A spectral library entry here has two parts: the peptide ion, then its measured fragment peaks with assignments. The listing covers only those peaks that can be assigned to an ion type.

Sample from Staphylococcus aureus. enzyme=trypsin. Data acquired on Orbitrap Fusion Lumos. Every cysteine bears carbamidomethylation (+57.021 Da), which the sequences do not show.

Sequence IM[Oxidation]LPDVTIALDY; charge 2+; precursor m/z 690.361
157.133 6 int IA-CO
182.080 14 y1
185.128 9 int IA
197.128 5 b2-CH4SO
201.122 7 int VT
213.086 8 int PD
215.138 5 int TI
229.117 10 int LD
261.126 17 b2
297.107 24 y2
374.210 8 b3
685.359 17 b6
768.395 100 b7-H2O
786.407 44 b7
P(correct): 0.99

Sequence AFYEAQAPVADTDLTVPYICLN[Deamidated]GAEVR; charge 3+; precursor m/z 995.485
136.075 3 imm. Y
175.118 1 y1
197.127 2 int PV
219.113 2 b2
233.128 5 int PY-CO
261.123 5 int PY
274.187 4 y2
293.113 3 int YE
364.149 3 int YEA
374.206 1 int PYI
382.175 2 b3
383.190 4 int PVAD
484.239 2 int PVADT
511.220 3 b4
531.288 21 y5
554.261 1 a5
582.256 3 b5
599.267 6 int PVADTD
646.315 12 y6
710.315 4 b6
759.396 4 y7
781.351 9 b7
919.430 13 y8
977.475 2 b9
1032.515 9 y9
1195.578 5 y10
1292.630 100 y11
1391.699 5 y12
1492.751 2 y13
1493.745 2 y13 M+1
P(correct): 0.99

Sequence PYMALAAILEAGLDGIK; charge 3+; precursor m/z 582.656
129.102 21 y1-H2O
227.175 12 int IL
242.149 39 int AGL
243.133 14 int LE
261.124 14 b2
317.217 26 y3
392.164 13 b3
432.244 15 y4
463.202 19 b4
576.282 16 b5
602.357 28 y6
647.322 41 b6
673.388 79 y7
718.358 85 b7
802.432 100 y8
831.440 27 b8
915.511 51 y9
P(correct): 0.99